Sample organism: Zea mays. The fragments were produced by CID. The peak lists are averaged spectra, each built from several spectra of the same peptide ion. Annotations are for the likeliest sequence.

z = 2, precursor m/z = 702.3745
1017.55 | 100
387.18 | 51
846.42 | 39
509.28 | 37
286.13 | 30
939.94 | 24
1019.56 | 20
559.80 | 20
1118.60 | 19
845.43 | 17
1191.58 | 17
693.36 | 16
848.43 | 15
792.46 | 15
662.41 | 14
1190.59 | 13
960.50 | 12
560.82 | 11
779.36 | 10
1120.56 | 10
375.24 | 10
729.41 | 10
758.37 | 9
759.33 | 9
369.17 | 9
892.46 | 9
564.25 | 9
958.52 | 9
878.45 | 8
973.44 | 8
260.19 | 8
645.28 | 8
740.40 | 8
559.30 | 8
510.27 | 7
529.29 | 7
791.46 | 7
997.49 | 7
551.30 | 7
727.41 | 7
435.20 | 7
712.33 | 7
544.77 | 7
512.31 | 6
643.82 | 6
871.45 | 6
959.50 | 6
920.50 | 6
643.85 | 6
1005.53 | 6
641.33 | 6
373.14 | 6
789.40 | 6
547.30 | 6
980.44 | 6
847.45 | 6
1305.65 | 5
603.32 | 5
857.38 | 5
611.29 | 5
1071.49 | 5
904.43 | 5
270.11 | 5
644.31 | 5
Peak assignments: {"260.19": "y2+", "662.41": "y6+", "791.46": "y7+", "920.50": "y8+", "1017.55": "y9+", "509.28": "y9++", "1118.60": "y10+", "559.80": "y10++", "286.13": "b3+", "387.18": "b4+", "551.30": "y10-NH3++", "643.82": "y12-H2O++", "644.31": "y12-NH3++", "369.17": "b4-H2O+", "693.36": "parent-H2O++", "611.29": "int. PEEIAA"}
Proposed peptides:
#1 VGETPEEIAAFLK, 0.99
PTMs: none
Elemental formula: C64H102N14O21
Calculated mass: 1402.7344 Da
Share of listed intensity explained: 43%
Bond coverage: 6 of 12
Residues whose order the peaks leave open: V1-E3, I8-F11, L12-K13